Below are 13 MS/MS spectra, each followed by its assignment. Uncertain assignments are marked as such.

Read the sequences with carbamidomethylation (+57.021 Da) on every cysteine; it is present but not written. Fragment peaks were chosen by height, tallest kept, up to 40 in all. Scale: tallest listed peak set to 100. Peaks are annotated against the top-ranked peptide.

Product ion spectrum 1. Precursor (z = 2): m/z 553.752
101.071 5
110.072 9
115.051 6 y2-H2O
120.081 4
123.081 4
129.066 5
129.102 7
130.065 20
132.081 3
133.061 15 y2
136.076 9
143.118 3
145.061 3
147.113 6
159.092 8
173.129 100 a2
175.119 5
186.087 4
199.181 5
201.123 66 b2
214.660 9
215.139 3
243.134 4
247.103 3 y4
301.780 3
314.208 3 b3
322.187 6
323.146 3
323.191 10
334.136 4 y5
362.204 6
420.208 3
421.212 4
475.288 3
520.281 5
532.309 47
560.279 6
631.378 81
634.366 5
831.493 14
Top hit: SLLEGEGSSGGGG (leaning)
Observed mass: 1105.489 Da

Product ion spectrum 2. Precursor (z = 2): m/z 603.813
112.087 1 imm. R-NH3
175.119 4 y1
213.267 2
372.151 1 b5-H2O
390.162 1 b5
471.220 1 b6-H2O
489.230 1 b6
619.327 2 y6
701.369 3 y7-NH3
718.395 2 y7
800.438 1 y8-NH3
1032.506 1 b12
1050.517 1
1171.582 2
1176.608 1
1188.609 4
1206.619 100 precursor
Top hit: SSGSAVVSGGSRR (fairly confident)
Formula: C46H83N19O19
Matched intensity: 92%
Observed mass: 1205.611 Da

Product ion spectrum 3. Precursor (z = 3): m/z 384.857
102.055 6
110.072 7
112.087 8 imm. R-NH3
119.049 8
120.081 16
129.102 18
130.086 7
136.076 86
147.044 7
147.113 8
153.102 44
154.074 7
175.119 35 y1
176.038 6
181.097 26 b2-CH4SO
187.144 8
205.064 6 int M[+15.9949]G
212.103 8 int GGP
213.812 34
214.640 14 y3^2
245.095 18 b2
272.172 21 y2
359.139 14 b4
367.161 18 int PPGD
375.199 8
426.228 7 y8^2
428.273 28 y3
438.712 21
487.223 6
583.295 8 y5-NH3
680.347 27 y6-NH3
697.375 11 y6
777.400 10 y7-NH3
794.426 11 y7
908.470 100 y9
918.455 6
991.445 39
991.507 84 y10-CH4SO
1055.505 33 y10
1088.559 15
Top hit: PM[+15.9949]GGPPGDRPR (fairly confident)
Formula: C47H77N17O15S
Matched intensity: 58%
Observed mass: 1151.549 Da

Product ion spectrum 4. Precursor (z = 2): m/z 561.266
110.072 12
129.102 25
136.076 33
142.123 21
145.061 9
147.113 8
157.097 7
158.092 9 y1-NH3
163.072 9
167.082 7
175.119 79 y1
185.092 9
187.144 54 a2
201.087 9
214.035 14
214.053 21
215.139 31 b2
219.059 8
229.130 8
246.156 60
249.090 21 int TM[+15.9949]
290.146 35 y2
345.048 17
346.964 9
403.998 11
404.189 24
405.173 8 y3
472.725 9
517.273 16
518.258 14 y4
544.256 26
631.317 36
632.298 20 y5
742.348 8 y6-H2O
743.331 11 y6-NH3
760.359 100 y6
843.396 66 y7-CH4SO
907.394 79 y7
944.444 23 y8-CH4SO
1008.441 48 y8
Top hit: ITM[+15.9949]QNLN[+0.9840]DR (tentative); else ITM[+15.9949]Q[+0.9840]NLNDR (doubtful); else LTM[+15.9949]Q[+0.9840]NLNDR (doubtful); else ITM[+15.9949]QN[+0.9840]LNDR (doubtful)
Observed mass: 1120.517 Da

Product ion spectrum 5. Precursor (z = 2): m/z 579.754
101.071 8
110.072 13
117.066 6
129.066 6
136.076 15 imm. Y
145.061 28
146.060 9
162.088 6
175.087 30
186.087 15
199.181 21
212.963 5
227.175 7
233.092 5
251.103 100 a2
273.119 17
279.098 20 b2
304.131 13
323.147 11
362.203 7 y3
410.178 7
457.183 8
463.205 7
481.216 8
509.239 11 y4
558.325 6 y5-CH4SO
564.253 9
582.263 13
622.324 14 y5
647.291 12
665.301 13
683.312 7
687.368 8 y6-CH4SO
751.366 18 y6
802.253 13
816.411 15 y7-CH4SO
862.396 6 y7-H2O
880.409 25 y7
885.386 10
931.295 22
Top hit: DYQ[+0.9840]ELM[+15.9949]NTK (confident)
Formula: C48H75N11O20S
Matched intensity: 43%
Observed mass: 1157.493 Da

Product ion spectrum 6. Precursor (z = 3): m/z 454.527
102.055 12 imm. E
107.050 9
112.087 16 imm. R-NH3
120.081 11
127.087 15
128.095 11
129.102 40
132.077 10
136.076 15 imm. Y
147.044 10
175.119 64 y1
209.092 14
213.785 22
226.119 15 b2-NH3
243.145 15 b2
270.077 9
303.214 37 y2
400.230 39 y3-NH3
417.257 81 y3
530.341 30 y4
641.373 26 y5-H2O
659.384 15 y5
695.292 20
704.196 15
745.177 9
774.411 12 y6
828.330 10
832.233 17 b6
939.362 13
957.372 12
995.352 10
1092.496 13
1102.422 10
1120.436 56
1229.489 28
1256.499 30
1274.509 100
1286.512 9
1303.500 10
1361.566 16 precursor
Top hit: NKYEDEINKR plus an iron(III) ion in place of three protons (+52.911 Da), site not determined (fairly confident)
Observed mass: 1360.559 Da

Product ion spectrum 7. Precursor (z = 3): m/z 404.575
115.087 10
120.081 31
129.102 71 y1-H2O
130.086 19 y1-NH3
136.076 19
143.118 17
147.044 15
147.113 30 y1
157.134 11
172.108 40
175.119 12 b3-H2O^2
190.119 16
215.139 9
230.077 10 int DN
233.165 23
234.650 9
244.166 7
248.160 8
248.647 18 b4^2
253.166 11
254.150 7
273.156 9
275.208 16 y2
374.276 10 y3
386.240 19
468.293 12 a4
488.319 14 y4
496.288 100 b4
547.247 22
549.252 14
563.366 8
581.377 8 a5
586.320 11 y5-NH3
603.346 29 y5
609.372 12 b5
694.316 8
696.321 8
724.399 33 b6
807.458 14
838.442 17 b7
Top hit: [+26.0157]-LRAEIDNVKK (tentative)
Observed mass: 1210.703 Da

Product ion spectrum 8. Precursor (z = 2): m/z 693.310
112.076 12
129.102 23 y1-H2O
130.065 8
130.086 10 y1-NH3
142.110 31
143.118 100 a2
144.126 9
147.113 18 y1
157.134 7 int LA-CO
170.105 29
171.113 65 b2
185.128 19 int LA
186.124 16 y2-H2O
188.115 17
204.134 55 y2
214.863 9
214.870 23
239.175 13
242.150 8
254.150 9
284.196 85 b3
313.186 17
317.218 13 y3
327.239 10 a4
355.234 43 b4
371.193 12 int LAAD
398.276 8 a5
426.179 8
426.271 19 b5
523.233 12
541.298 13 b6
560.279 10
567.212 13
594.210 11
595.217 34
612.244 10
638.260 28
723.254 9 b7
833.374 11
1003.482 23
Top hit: GILAADESTGTIGK plus an iron(III) ion in place of three protons (+52.911 Da), site not determined (fairly confident)
Observed mass: 1384.605 Da

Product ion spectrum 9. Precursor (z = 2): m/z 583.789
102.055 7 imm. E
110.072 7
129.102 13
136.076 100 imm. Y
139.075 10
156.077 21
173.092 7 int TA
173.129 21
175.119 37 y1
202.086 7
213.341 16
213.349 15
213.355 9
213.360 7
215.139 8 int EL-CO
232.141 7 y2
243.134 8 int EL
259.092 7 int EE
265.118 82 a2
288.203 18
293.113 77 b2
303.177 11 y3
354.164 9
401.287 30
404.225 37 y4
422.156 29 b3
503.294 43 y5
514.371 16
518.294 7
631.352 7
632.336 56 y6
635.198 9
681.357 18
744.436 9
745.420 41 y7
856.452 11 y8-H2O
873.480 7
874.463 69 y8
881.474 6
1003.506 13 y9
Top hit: YEELQ[+0.9840]VTAGR (confident)
Formula: C50H79N13O19
Matched intensity: 71%
Observed mass: 1165.563 Da

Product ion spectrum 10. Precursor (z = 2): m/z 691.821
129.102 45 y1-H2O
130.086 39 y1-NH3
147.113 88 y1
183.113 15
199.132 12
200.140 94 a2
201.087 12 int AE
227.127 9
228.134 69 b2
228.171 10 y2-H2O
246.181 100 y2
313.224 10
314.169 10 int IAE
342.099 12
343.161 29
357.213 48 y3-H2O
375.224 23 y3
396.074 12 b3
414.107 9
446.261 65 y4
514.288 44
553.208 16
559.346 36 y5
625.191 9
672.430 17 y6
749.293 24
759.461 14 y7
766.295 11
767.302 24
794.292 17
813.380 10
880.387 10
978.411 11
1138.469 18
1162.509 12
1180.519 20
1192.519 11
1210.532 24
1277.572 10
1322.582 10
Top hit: NLDLDSIIAEVK with an iron(III) ion in place of three protons (+52.911 Da); the site is not settled (fairly confident)
Observed mass: 1381.627 Da

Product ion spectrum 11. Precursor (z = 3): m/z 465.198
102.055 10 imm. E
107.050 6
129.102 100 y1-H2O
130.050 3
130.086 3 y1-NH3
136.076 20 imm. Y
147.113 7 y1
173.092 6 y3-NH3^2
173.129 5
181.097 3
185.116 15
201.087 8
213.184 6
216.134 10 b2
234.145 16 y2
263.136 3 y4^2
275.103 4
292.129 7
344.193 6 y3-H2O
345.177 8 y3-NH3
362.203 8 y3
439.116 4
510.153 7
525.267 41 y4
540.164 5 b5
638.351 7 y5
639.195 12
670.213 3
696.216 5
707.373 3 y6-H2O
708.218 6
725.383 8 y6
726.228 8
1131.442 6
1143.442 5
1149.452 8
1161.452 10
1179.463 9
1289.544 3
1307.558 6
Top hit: SKAEAESLYQSK and an iron(III) ion in place of three protons (+52.911 Da), position not fixed by the fragments (fairly confident)
Observed mass: 1392.572 Da

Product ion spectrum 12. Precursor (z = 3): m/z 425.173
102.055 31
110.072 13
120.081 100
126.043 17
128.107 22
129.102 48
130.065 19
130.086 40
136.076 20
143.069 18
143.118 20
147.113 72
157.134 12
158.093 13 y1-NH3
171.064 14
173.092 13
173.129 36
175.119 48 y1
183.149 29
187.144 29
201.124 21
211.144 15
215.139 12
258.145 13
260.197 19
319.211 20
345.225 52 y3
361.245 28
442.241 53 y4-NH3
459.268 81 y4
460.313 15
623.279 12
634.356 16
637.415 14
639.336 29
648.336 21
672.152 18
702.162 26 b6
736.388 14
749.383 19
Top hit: M[+15.9949]SVEADINGLR, carrying an iron(III) ion in place of three protons (+52.911 Da) at an undetermined site (tentative)
Observed mass: 1272.497 Da

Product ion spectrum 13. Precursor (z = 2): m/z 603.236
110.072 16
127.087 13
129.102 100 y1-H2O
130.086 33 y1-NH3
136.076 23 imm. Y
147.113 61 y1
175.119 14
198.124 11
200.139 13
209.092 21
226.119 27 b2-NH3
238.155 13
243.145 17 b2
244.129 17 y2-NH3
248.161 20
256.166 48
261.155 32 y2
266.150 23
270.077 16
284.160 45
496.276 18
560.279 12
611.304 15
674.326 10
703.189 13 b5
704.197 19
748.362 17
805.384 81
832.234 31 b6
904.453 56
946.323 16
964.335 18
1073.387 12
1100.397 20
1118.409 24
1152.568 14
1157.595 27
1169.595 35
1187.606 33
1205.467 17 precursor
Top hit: NKYEDEINK plus an iron(III) ion in place of three protons (+52.911 Da), site not determined (fairly confident)
Observed mass: 1204.457 Da

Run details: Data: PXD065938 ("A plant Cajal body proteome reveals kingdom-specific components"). Sampled organism(s): Nicotiana benthamiana. The protease here was trypsin. Fragments with a clear isotope pattern were recalculated as singly charged ions.